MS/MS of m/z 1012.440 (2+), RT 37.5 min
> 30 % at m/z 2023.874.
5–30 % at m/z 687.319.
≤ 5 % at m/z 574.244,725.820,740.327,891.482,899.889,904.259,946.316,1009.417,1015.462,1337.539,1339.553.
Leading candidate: TEDLDLPEENQASEDYR
Estimated probability: 60%
Not ruled out: n/a
Measured neutral mass: 2022.865 Da
Annotated peaks: 574.244 [b5] | 687.319 [b6] | 725.820 [y12^2] | 740.327 [y6] | 1337.539 [y11] | 2023.874 [precursor]

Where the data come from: In terms of species, the sample is from Bos taurus. The digestion used trypsin. The instrument used was timsTOF Pro.